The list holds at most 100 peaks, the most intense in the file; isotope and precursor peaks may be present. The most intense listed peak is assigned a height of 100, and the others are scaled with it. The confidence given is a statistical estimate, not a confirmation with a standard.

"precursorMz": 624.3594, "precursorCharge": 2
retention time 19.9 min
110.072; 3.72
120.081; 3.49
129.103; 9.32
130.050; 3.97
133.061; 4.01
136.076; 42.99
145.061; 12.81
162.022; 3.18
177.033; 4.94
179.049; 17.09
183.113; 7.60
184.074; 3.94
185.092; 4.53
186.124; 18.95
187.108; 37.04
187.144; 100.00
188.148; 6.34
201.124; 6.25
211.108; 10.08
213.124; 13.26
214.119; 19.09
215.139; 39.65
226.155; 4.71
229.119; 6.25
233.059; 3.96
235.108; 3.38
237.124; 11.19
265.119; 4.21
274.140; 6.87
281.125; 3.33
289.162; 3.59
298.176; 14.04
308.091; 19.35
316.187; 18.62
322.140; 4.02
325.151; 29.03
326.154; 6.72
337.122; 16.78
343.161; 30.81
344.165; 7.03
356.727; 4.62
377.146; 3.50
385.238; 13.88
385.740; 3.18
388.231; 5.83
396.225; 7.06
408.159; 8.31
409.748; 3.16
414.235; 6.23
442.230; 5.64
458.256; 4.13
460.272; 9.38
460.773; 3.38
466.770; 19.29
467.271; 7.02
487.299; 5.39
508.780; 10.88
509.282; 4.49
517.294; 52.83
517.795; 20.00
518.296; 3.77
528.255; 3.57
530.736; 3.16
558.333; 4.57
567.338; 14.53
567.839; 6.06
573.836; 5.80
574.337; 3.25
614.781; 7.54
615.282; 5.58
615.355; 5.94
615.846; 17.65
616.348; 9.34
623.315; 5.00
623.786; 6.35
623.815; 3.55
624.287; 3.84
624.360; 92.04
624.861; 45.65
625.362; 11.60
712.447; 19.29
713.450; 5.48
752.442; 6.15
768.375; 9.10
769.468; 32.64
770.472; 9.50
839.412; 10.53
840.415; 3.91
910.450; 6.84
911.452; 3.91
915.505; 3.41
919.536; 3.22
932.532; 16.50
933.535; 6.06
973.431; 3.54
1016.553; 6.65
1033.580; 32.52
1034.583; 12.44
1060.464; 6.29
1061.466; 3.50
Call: TITYGPKVVRN [0.99]
Elemental formula: C56H94N16O16
Mass error: +0.7 ppm
Cleavages seen: 9 of 10
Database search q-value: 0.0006
Taxon: Mus musculus
Order not shown by the fragments: P6-K7
Peak assignments: 187.144 a2, 624.360 prec++, 517.294 y9++, 624.861 prec++ M+1, 136.076 immonium Y, 215.139 b2, 769.468 y7, 1033.580 y9, 517.795 y9++ M+1, 466.770 y8++, 712.447 y6, 316.187 b3, 615.846 prec-NH3++, 932.532 y8, 298.176 b3-H2O, 385.238 y7++, 1034.583 y9 M+1, 625.362 prec++ M+2, 237.124 TY-CO internal, 508.780 y9-NH3++, 770.472 y7 M+1, 616.348 prec-NH3++ M+1, 467.271 y8++ M+1, 1016.553 y9-NH3, 188.148 a2 M+1, 752.442 y7-NH3, 933.535 y8 M+1, 615.355 prec-H2O++, 388.231 y3, 573.836 y10++, 713.450 y6 M+1, 487.299 y4, 226.155 PK internal, 356.727 y6++, 558.333 b10++, 509.282 y9-NH3++ M+1, 265.119 TY internal, 458.256 y8-NH3++, 322.140 TYG internal, 133.061 y1, 518.296 y9++ M+2, 289.162 y2, 915.505 y8-NH3, 574.337 y10++ M+1, 385.740 y7++ M+1

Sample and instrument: Source organism: Mus musculus. The peptides were not produced by a protease digestion step. Fragmentation used: HCD.